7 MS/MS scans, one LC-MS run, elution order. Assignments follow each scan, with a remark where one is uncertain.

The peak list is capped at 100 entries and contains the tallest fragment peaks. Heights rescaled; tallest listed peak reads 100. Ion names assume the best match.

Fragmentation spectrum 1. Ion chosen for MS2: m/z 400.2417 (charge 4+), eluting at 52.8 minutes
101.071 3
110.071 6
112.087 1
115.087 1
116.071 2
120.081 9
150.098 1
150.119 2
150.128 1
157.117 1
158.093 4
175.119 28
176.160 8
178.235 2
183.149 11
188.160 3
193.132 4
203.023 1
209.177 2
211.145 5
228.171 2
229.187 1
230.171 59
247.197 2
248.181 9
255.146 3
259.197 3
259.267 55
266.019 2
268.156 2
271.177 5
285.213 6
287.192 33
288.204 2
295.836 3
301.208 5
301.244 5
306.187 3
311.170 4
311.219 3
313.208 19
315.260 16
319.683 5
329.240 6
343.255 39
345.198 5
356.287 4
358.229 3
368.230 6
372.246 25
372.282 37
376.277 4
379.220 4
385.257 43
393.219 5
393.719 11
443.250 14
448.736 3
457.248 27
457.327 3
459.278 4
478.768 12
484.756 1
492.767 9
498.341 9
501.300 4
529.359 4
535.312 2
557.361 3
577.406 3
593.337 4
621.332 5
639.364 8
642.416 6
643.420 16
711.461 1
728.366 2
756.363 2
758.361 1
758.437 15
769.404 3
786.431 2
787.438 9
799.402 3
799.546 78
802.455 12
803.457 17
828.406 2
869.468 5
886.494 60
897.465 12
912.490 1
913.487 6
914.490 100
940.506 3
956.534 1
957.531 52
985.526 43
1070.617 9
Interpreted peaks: 175.119 = y1 +R, 288.204 = y2 +L, 385.257 = y3 +P, 193.132 = y3(2+), 498.341 = y4 +L, 345.198 = b1 +(+229.16)-D, 501.300 = b2 +R, 319.683 = b3(2+) +H, 393.219 = b4(2+) +F, 913.487 = b5 +Q, 457.248 = b5(2+), 492.767 = b6(2+) +A, 158.093 = y1-NH3, 271.177 = y2-NH3, 368.230 = y3-NH3, 621.332 = b3-NH3, 311.170 = b3-NH3(2+), 448.736 = b5-NH3(2+), 101.071 = imm Q, 110.071 = imm H, 112.087 = imm R-NH3, 120.081 = imm F, 230.171 = tag ion, 393.719 = b4(2+)+i, 914.490 = b5+i
Proposed peptide: (+229.16)-DRHFQAILPLR at M+3
Posterior probability: 0.99
Elemental formula: C70[13C]4H120N21[15N]O17
Cleavages seen: 10 of 10
Organism: Bacillus subtilis
Order not shown by the fragments: none

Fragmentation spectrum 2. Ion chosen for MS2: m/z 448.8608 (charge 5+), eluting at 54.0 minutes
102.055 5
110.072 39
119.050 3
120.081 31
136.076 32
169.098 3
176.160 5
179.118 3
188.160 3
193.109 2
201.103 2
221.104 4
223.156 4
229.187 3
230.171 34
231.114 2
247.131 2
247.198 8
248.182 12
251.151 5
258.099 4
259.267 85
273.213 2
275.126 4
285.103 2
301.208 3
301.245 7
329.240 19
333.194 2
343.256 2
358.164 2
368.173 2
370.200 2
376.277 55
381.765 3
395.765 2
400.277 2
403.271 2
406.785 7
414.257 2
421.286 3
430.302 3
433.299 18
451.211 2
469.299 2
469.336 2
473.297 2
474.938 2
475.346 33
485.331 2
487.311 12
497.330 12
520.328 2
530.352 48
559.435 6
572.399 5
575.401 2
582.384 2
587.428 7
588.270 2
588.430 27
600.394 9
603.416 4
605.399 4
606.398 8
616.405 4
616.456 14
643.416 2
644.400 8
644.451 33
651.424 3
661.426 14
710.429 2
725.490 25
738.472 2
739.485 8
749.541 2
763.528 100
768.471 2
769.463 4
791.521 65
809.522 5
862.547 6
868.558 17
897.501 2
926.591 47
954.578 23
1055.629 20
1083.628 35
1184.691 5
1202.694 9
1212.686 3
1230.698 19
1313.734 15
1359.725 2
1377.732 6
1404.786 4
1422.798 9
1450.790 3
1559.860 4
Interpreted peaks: 376.277 = y1 +K(+229.16), 475.346 = y2 +V, 588.430 = y3 +L, 725.490 = y4 +H, 862.547 = y5 +H, 587.428 = b1 +(+229.16)-K(+229.16), 644.451 = b2 +G, 791.521 = b3 +F, 954.578 = b4 +Y, 1083.628 = b5 +E, 1230.698 = b6 +F, 1377.732 = b7 +M(+15.99), 1212.686 = b6-H2O, 1313.734 = b7-CH4SO, 1359.725 = b7-H2O, 1450.790 = b8-CH4SO, 559.435 = a1, 616.456 = a2, 763.528 = a3, 926.591 = a4, 1055.629 = a5, 1202.694 = a6, 223.156 = int HL-CO, 247.131 = int HH-CO, 251.151 = int HL, 275.126 = int HH, 285.103 = int M(+15.99)H, 102.055 = imm E, 110.072 = imm H, 120.081 = imm F, 136.076 = imm Y, 230.171 = tag ion
Proposed peptide: (+229.16)-K(+229.16)GFYEFM(+15.99)HHLVK(+229.16) at M+1
Posterior probability: 0.99
Elemental formula: C98[13C]12H166N21[15N]3O23S
Cleavages seen: 11 of 11
Organism: Bacillus subtilis
Order not shown by the fragments: none

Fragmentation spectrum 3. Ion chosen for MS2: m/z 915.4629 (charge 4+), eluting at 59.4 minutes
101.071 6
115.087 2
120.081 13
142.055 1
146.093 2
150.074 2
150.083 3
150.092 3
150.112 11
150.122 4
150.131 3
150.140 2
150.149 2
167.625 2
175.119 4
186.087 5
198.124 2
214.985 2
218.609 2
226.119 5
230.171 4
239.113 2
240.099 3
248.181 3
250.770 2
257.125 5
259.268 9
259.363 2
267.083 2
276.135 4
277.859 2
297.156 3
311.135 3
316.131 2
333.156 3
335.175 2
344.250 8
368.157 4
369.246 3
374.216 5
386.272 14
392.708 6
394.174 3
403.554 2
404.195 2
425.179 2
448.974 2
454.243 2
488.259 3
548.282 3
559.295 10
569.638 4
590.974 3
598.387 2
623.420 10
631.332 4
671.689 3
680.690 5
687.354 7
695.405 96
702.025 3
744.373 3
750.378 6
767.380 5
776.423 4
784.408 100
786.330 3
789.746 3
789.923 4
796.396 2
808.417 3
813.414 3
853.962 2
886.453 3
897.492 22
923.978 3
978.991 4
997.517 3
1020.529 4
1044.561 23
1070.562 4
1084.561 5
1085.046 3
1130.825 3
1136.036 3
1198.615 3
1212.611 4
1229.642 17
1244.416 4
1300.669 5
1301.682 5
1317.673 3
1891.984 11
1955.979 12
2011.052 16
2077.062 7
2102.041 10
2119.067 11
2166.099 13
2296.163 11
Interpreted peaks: 175.119 = y1 +R, 374.216 = y4 +AGA, 488.259 = y5 +N, 559.295 = y6 +A, 687.354 = y7 +Q, 784.408 = y8 +P, 392.708 = y8(2+), 897.492 = y9 +L, 1044.561 = y10 +F, 1229.642 = y12 +GQ, 1300.669 = y13 +A, 386.272 = b1 +(+229.16)-R, 695.405 = b4 +PPN(+0.98), 548.282 = b13(3+), 590.974 = b14(3+) +Q, 1955.979 = b16 +QG, 744.373 = b18(3+) +FQ, 767.380 = y8-NH3, 1212.611 = y12-NH3, 813.414 = b13-NH3(2+), 1891.984 = b16-CH4SO, 186.087 = int QG, 198.124 = int PQ-CO, 226.119 = int PQ, 257.125 = int QQ, 276.135 = int FQ, 297.156 = int PQA, 333.156 = int QGF, 404.195 = int FQQ, 101.071 = imm Q, 120.081 = imm F, 230.171 = tag ion, 1301.682 = y13+i
Proposed peptide: (+229.16)-RPPN(+0.98)M(+15.99)RGPSFGAQQQGFQQAGQFLPQANAGAR
Posterior probability: 0.90
Elemental formula: C155[13C]4H245N50[15N]O47S
Cleavages seen: 16 of 31
Organism: Bacillus subtilis
Order not shown by the fragments: P2-N4, M5-Q13, Q15-G16, F17-Q18, G21-Q22, A29-A31

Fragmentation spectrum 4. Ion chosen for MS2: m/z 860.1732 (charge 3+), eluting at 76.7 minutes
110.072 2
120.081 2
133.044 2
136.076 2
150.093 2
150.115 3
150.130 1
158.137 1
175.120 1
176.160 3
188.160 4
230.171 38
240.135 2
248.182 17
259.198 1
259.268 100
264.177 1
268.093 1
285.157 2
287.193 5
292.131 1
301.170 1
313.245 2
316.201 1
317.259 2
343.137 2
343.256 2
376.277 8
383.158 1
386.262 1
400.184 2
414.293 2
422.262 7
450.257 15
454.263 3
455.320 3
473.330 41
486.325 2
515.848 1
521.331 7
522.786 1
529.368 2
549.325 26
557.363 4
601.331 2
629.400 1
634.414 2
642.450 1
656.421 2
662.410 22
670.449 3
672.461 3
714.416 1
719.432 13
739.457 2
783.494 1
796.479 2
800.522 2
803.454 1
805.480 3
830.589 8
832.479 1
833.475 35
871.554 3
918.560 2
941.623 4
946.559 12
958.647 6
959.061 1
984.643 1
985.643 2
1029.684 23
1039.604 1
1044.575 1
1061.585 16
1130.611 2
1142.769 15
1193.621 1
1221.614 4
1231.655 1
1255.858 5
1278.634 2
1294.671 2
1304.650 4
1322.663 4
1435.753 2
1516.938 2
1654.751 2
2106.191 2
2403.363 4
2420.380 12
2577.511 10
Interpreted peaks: 376.277 = y1 +K(+229.16), 473.330 = y2 +P, 830.589 = y3 +K(+229.16), 958.647 = y4 +Q, 1029.684 = y5 +A, 1142.769 = y6 +I, 1255.858 = y7 +I, 1516.938 = y9 +C(+57.02)T, 287.193 = b1 +(+229.16)-G, 450.257 = b2 +Y, 549.325 = b3 +V, 662.410 = b4 +L, 719.432 = b5 +G, 833.475 = b6 +N, 946.559 = b7 +I, 1061.585 = b8 +D, 1221.614 = b9 +C(+57.02), 1322.663 = b10 +T, 1435.753 = b11 +I, 455.320 = y2-H2O, 941.623 = y4-NH3, 1304.650 = b10-H2O, 259.198 = a1, 422.262 = a2, 521.331 = a3, 634.414 = a4, 805.480 = a6, 918.560 = a7, 1193.621 = a9, 1294.671 = a10, 2577.511 = precursor, 285.157 = int LGN, 400.184 = int GNID, 486.325 = int QK(+229.16), 557.363 = int AQK(+229.16), 670.449 = int IAQK(+229.16), 133.044 = imm C(cam), 136.076 = imm Y, 230.171 = tag ion
Proposed peptide: (+229.16)-GYVLGNIDC(+57.02)TIIAQK(+229.16)PK(+229.16) at M+1
Posterior probability: 0.99
Elemental formula: C108[13C]12H200N25[15N]3O31S
Cleavages seen: 16 of 16
Organism: Bacillus subtilis
Order not shown by the fragments: none

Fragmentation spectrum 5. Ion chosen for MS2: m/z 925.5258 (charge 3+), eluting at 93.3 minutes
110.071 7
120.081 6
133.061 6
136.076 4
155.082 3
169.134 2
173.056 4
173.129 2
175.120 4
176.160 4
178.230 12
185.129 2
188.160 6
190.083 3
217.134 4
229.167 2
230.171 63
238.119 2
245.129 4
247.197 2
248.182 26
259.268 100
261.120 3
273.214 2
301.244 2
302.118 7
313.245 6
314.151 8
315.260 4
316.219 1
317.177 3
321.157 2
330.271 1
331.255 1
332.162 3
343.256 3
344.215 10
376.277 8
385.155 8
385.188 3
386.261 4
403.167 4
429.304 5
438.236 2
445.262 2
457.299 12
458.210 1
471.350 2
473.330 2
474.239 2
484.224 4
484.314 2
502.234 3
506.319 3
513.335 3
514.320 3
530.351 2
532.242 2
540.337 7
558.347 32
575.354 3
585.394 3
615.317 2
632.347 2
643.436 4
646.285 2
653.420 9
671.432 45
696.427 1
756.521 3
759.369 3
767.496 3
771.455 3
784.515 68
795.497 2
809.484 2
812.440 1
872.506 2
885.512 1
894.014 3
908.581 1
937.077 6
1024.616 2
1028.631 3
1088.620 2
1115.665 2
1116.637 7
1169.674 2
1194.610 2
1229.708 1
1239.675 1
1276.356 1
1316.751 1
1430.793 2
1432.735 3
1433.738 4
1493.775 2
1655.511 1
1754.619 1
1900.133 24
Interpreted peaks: 133.061 = y1 +N, 190.083 = y2 +G, 261.120 = y3 +A, 344.215 = b1 +(+229.16)-N, 457.299 = b2 +I, 558.347 = b3 +T, 671.432 = b4 +I, 784.515 = b5 +L, 1028.631 = b7 +PF, 1115.665 = b8 +S, 1900.133 = b13, 173.056 = y2-NH3, 540.337 = b3-H2O, 653.420 = b4-H2O, 767.496 = b5-NH3, 1169.674 = b9-NH3, 316.219 = a1, 429.304 = a2, 530.351 = a3, 643.436 = a4, 756.521 = a5, 302.118 = int PGM(+15.99), 314.151 = int PFS-H2O, 332.162 = int PFS, 403.167 = int PGM(+15.99)T, 502.234 = int PGM(+15.99)TV, 532.242 = int PFSAE, 585.394 = int NIK(+229.16), 615.317 = int PGM(+15.99)TVI, 646.285 = int PFSAEN, 120.081 = imm F, 230.171 = tag ion
Proposed peptide: (+229.16)-NITILPFSAENIK(+229.16)PGM(+15.99)TVIAGN
Posterior probability: 0.70
Not ruled out: (+229.16)-NITILPFSAENIK(+229.16)P(+15.99)GMTVIAGN, 0.30
Organism: Bacillus subtilis

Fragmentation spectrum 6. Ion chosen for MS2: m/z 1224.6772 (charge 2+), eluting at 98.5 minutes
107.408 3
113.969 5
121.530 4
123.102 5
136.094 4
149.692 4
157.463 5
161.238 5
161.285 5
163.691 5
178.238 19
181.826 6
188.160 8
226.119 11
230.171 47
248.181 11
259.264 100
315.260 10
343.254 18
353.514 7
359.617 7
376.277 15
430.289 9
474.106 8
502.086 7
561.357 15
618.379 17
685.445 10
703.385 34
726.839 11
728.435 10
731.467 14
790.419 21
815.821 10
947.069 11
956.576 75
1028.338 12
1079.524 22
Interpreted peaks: 376.277 = y1 +K(+229.16), 561.357 = y3 +GQ, 618.379 = y4 +G, 731.467 = y5 +L, 956.576 = y7 +PQ, 728.435 = y11(2+), 343.254 = b1 +(+229.16)-I, 430.289 = b2 +S, 703.385 = b5 +SAD, 790.419 = b6 +S, 1079.524 = b9 +MAS, 315.260 = a1, 226.119 = int PQ, 230.171 = tag ion
Proposed peptide: (+229.16)-ISSADSMASLWIPQLGGQK(+229.16) at M+1
Posterior probability: 0.99
Elemental formula: C103[13C]8H181N25[15N]2O32S
Cleavages seen: 11 of 18
Organism: Bacillus subtilis
Order not shown by the fragments: S3-D5, M7-A8, L10-I12, P13-Q14, G17-Q18

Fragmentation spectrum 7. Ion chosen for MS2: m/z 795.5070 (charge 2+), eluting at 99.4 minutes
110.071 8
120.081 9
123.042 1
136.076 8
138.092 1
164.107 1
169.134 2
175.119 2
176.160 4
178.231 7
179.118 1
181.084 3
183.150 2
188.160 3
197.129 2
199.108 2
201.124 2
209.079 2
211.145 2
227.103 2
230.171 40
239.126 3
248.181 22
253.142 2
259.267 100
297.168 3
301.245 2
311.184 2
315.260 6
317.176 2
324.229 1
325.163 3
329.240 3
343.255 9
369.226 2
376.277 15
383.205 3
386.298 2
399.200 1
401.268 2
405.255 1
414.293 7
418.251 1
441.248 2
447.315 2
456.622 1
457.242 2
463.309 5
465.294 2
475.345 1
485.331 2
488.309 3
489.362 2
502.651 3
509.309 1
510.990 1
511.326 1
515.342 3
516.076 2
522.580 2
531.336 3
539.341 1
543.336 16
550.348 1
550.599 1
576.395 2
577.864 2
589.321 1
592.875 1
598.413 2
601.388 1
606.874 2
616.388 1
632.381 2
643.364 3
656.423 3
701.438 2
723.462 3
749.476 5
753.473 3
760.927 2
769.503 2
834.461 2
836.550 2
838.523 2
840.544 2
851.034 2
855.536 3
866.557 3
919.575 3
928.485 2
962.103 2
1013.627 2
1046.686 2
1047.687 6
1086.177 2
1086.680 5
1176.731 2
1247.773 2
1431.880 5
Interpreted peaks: 376.277 = y1 +K(+229.16), 463.309 = y2 +S, 576.395 = y3 +L, 723.462 = y4 +F, 836.550 = y5 +L, 1046.686 = y7 +PL, 343.255 = b1 +(+229.16)-L, 414.293 = b2 +A, 543.336 = b3 +E, 753.473 = b5 +PL, 866.557 = b6 +L, 1013.627 = b7 +F, 315.260 = a1, 386.298 = a2, 515.342 = a3, 324.229 = int PLL, 120.081 = imm F, 230.171 = tag ion, 1047.687 = y7+i
Proposed peptide: (+229.16)-LAEPLLFLSK(+229.16) at M+1
Posterior probability: 0.99
Elemental formula: C71[13C]8H131N13[15N]2O18
Cleavages seen: 8 of 9
Organism: Bacillus subtilis
Order not shown by the fragments: P4-L5

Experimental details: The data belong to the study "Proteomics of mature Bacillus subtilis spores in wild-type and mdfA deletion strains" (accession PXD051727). Sample from Bacillus subtilis PY79. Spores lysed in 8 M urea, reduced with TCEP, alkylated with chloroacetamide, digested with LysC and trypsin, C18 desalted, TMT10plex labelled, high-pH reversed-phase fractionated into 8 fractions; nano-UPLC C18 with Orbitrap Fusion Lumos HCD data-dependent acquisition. Sample details: strain: PY79; material: mature spores; extract: high pH reversed-phase peptide fraction; fraction: 7. Proteolysis was carried out with trypsin.